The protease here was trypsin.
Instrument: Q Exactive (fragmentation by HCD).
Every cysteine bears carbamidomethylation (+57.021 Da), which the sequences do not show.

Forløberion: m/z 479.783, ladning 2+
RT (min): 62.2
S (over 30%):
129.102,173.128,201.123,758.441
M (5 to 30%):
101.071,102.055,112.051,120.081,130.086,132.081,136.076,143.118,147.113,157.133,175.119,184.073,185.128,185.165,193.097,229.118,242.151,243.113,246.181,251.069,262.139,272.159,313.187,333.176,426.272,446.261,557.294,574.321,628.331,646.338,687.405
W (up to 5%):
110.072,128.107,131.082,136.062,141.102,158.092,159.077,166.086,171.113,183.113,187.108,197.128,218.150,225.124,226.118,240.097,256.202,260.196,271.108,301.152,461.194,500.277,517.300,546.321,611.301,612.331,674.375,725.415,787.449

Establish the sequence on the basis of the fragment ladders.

The precursor ion at m/z 479.783 carries charge 2+, so its neutral mass is 957.551 Da.

y series, read from the C-terminus, starting from water plus a proton (19.018):
y1 147.113: +128.095 = K
y2 262.139: +115.026 = D
y3 333.176: +71.037 = A
y4 446.261: +113.085 = L/I
y5 574.321: +128.060 = Q
y6 687.405: +113.084 = L/I
y7 758.441: +71.036 = A
Subtracting the last y ion from MH+: 200.12 = a gap consistent with L/I + S, or T + V

The b-ion series, read from the N-terminus, with a start of 1.007 (one proton):
b2 201.123: +200.116 = a gap consistent with L/I + S, or T + V
b3 272.159: +71.036 = A

Combined: [200.116 Da]ALQLADK. These steps give only the mass of each gap. L = Leu or Ile.

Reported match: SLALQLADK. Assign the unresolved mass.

200.116: SL, 200.116 by calculation
The whole peptide comes to 957.549 Da, against 957.551 measured.

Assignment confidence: confident, 99%
Assignments: 147.11 = y1+ +K, 262.14 = y2+ +D, 333.18 = y3+ +A, 446.26 = y4+ +L, 574.32 = y5+ +Q, 687.41 = y6+ +L, 758.44 = y7+ +A, 201.12 = b2+ +SL, 272.16 = b3+ +A, 129.10 = y1-H2O+, 130.09 = y1-NH3+, 557.29 = y5-NH3+, 183.11 = b2-H2O+, 173.13 = a2+, 157.13 = int(LA-CO), 185.13 = int(LA), 242.15 = int(LQ), 313.19 = int(ALQ), 426.27 = int(LALQ), 101.07 = immonium Q